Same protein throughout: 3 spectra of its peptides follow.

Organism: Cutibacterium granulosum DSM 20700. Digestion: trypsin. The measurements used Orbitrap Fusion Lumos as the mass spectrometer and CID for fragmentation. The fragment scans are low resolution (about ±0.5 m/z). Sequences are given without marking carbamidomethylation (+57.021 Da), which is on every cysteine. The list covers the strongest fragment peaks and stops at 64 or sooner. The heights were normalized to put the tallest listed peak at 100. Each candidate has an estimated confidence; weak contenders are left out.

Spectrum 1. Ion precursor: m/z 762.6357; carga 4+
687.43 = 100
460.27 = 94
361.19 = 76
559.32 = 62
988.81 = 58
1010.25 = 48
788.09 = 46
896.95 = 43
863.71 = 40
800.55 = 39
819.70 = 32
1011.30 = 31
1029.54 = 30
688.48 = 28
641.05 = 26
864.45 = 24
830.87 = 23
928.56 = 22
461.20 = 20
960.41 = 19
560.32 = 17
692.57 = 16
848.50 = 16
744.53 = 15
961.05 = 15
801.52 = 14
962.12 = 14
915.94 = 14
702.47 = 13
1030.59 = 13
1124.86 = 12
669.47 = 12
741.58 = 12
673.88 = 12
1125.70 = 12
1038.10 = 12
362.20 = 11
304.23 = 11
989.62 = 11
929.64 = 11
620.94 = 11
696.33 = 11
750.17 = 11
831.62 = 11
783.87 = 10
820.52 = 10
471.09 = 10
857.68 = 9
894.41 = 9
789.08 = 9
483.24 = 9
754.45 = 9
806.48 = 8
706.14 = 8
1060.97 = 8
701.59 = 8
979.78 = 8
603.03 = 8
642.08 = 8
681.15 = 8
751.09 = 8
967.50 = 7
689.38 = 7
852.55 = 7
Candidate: AEGHSPMLAACDLQRPNAVTQLQVVGER [high, 99%]
Peak identities: y2 304.23; y3 361.19; y3 13C 362.20; y4 460.27; y4 13C 461.20; b10^2 483.24; y5 559.32; y5 13C 560.32; b12^2 620.94; y6 687.43; y6 13C 688.48; y13^2 706.14; b14^2 741.58; y14^2 783.87; b22^3 788.09; y7 800.55; y7 13C 801.52; b15^2 819.70; b24^3 863.71; b9 894.41; y8 928.56; y8 13C 929.64; b18^2 960.41; b19^2 1010.25; y9 1029.54; y9 13C 1030.59; b21^2 1124.86

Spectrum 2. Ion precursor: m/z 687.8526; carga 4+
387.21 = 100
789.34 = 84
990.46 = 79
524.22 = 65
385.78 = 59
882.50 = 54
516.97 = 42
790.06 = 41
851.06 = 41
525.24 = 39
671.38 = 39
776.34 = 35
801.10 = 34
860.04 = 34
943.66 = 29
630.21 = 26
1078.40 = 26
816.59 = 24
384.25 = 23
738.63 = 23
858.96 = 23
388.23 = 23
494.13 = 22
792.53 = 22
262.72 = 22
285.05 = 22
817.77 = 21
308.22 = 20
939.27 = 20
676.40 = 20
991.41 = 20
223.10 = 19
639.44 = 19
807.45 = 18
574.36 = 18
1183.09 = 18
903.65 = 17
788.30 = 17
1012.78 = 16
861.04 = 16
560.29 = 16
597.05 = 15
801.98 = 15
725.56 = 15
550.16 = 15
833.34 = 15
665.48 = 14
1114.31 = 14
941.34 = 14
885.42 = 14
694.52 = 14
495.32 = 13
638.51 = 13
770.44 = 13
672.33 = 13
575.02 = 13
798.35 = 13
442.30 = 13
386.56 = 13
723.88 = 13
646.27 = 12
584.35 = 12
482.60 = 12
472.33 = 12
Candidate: VVGKPIMFASSGEGLKDFDVFHPDR [high, 99%]
Peak identities: y4^2 262.72; b4 384.25; y6^2 385.78; y3 387.21; y3 13C 388.23; b9^2 472.33; y8^2 516.97; y4 524.22; y10^2 638.51; y5 671.38; y5 13C 672.33; b7 725.56; y6 770.44; y13^2 or b22^3 788.30; y21^3 789.34; b16-18^2 792.53; y14^2 816.59; y23^3 or y15-18^2 851.06; b17^2 or b24^3 858.96; y15^2 860.04; y7 885.42; y16^2 903.65; y17^2 939.27; b9 943.66; b19^2 990.46; y18^2 1012.78; y21^2 1183.09

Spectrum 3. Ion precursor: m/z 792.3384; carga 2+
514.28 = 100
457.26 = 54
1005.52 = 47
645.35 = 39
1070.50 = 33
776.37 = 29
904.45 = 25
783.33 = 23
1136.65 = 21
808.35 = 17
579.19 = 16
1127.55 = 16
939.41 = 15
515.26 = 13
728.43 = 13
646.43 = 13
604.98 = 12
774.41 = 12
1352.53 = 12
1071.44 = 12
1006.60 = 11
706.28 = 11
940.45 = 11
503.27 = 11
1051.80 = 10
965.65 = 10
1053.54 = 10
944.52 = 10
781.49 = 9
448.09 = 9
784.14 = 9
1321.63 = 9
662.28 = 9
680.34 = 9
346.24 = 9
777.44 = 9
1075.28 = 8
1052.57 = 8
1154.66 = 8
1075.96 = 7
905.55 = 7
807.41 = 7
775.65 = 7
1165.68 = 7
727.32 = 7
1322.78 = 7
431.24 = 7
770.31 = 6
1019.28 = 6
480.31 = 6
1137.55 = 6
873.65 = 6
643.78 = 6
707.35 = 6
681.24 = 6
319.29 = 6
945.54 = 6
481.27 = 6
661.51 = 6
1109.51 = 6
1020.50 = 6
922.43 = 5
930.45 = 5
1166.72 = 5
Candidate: MMGQMTQMMGPGAGR [high, 99%]
Peak identities: b4-17 431.24; b4 448.09; y5 457.26; y10^2 503.27; y6 514.28; y6 13C 515.26; b5 579.19; y7 645.35; y7 13C 646.43; y13^2 661.51; b6-18 662.28; b6 680.34; y8 776.37; y8 13C 777.44; prec-18^2 783.33; b7 808.35; y9 904.45; y9 13C 905.55; b8-17 922.43; b8 939.41; b8 13C 940.45; y10 1005.52; y10 13C 1006.60; b9 1070.50; b9 13C 1071.44; b10-18 1109.51; b10 1127.55; y11 1136.65; y11 13C 1137.55; y13 1321.63; y13 13C 1322.78; b13 1352.53

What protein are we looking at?
Signal recognition particle protein (ffh, U1F8Y4).

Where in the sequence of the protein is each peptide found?
AEGHSPMLAACDLQRPNAVTQLQVVGER (126-153), VVGKPIMFASSGEGLKDFDVFHPDR (267-291), MMGQMTQMMGPGAGR (428-442).

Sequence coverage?
68 of 528 residues covered (13%).